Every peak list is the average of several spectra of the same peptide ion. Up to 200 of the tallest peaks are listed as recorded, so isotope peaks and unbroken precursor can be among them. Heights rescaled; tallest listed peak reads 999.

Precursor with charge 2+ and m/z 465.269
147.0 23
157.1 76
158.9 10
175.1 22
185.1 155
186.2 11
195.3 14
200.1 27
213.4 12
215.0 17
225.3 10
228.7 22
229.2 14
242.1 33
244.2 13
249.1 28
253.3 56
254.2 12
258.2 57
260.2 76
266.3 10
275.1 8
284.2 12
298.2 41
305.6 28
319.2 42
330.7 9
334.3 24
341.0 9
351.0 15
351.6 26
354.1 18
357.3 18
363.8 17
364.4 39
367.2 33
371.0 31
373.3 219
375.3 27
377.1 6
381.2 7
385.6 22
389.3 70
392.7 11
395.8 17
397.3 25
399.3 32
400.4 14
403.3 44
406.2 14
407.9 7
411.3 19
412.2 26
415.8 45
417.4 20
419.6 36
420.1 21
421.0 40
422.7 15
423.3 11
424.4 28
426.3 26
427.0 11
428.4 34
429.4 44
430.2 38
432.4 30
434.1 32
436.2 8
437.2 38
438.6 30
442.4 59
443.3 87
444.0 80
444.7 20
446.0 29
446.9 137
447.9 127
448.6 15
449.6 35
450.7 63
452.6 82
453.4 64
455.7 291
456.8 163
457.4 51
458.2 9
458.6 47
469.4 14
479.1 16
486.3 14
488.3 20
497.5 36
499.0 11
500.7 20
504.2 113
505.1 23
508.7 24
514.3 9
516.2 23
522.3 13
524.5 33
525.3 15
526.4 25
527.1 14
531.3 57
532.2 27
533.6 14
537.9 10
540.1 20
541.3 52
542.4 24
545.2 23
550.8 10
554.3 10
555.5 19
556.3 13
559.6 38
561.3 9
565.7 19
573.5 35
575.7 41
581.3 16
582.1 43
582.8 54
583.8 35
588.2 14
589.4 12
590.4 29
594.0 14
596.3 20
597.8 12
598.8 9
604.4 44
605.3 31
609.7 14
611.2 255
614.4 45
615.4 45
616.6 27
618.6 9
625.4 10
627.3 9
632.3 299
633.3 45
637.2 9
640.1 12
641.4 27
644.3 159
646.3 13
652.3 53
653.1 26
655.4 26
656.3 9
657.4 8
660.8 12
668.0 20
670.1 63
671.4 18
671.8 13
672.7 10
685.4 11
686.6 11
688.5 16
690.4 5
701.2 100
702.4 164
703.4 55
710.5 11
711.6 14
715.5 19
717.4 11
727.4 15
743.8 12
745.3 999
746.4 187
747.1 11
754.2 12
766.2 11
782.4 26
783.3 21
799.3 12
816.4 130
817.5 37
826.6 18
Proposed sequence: LALQDELK (high, 99%)
PTMs: none; Chemical formula: C41H72N10O14; Residues the ladder does not order: none
Peak labels:
- y6, 745.3
- y5, 632.3
- y6^2, 373.3
- y6 M+1, 746.4
- b2, 185.1
- y7, 816.4
- y4, 504.2
- a2, 157.1
- y2, 260.2
- y3, 389.3
- b6-H2O, 652.3
- b5, 541.3
- y5 M+1, 633.3
- b3, 298.2
- y7 M+1, 817.5
- b4, 426.3
- b5 M+1, 542.4
- y1, 147.0
- y4 M+1, 505.1

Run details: Species sampled: Schizosaccharomyces pombe. The fragments were produced by CID. Fragments were measured at unit resolution, so match them within 0.5 m/z.